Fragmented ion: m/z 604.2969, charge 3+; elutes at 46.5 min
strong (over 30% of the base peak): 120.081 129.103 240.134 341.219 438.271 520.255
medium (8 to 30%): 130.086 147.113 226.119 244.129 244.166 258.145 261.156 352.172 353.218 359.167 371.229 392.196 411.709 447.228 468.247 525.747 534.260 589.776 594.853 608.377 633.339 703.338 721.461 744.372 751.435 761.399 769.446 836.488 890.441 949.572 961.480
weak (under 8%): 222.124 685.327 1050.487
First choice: RSDKTDFAEQLGAMNK (99%)
Mods: none | Formula: C75H123N23O27S | Calculated mass: 1809.8679 Da | Explained intensity: 44% | Cleavages seen: 10 of 15 | Source protein: Nesprin-1 (SYNE1, Q8NF91) | Species: Homo sapiens | Measured neutral mass: 1809.869 Da
Annotated peaks: 147.113 = y1+, 261.156 = y2+, 392.196 = y3+, 520.255 = y5+, 633.339 = y6+, 761.399 = y7+, 890.441 = y8+, 961.480 = y9+, 359.167 = b3+, 703.338 = b6+, 352.172 = b6++, 1050.487 = b9+, 525.747 = b9++, 589.776 = b10++, 129.103 = y1-H2O+, 130.086 = y1-NH3+, 244.129 = y2-NH3+, 744.372 = y7-NH3+, 685.327 = b6-H2O+, 120.081 = imm. F
Probable co-eluting peptide: EKIDIGLPPPK (2+, m/z 603.86): 244.166 = y2+, 258.145 = b2+, 341.219 = y3+, 371.229 = b3+, 438.271 = y4+, 608.377 = y6+, 721.461 = y7+, 769.446 = b7+, 836.488 = y8+, 949.572 = y9+

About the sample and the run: The specimen is from Homo sapiens. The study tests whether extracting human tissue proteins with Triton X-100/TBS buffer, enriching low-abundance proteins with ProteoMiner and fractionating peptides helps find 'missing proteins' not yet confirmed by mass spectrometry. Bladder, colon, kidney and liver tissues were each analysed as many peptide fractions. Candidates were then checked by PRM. Experimental condition: material: bladder tissue; method: LC-MS/MS, Q Exactive HF. The digesting enzyme was trypsin. MS/MS fragmentation: HCD.